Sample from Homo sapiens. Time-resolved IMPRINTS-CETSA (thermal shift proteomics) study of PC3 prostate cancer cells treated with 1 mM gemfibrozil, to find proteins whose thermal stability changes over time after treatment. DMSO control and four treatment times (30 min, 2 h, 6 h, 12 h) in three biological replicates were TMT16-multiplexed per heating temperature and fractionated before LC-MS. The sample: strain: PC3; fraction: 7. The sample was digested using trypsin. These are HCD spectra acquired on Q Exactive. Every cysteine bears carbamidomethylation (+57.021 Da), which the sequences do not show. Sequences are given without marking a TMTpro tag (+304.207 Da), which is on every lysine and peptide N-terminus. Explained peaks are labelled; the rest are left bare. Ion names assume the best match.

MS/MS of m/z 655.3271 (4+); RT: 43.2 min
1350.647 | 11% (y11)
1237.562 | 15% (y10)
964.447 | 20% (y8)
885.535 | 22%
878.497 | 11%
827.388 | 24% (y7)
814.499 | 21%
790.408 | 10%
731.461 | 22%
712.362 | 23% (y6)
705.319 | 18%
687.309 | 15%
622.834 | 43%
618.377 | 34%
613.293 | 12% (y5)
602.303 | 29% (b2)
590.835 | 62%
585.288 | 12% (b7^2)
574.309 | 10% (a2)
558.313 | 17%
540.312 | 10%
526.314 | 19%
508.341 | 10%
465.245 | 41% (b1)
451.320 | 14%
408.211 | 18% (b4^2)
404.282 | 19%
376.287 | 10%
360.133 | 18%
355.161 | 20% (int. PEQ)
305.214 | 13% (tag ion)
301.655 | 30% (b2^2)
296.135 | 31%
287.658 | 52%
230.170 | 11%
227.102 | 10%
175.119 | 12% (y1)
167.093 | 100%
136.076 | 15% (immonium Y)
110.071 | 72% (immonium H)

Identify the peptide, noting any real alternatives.
1. CHVNPEQVICIHDVSSTYR (confidence 99%)